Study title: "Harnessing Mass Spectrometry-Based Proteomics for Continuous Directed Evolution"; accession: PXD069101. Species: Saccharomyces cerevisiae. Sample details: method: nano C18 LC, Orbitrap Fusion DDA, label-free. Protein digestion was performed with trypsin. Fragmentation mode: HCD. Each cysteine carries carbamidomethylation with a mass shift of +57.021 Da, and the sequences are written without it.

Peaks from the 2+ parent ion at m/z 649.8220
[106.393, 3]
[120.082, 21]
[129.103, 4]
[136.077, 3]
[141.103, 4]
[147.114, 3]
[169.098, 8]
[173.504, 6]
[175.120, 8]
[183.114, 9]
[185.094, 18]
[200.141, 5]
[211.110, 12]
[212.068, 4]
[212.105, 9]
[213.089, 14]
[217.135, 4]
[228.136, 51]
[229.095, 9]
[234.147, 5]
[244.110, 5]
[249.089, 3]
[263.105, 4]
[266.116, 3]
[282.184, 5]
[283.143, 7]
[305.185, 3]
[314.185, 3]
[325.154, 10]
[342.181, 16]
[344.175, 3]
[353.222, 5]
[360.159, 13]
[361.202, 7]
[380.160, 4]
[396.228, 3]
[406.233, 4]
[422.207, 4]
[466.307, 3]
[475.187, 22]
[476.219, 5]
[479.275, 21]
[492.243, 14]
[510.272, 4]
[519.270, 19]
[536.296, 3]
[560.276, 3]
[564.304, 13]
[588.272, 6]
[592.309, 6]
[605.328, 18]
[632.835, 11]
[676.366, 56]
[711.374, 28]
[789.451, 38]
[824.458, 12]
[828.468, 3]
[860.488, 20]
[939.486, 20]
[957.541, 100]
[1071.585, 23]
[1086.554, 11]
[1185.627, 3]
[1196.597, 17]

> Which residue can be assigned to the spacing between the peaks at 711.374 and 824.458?
Gap of 113.084 observed, consistent with residue mass 113.084 for leucine or isoleucine (L/I).

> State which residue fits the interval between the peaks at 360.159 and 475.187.
The gap comes to 115.028. The residue that fits is aspartate (D), residue mass 115.027.

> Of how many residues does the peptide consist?
Peptide length = 12 residues.

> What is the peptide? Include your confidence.
1. DPFDIFASTASK - secure, 99%

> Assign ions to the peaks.
Imm-F at 120.08, y_1-H2O at 129.10, y_1 at 147.11, a_2 at 185.09, b_2 at 213.09, y_2 at 234.15, y_3 at 305.19, b_3 at 360.16, y_4 at 406.23, b_4 at 475.19, a_5 at 560.28, y_6 at 564.30, b_5 at 588.27, y_11++ at 592.31, y_7 at 711.37, y_8 at 824.46, y_9 at 939.49, y_10 at 1086.55

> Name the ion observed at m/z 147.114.
Assignment for m/z 147.114: y_1, i.e. the last residue (K), charge 1+.

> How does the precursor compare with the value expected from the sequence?
The calculated value is m/z 649.8168, and the resulting error is +8.0 ppm.

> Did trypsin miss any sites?
Missed cleavages: none.

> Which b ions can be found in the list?
b2, b3, b4 and b5.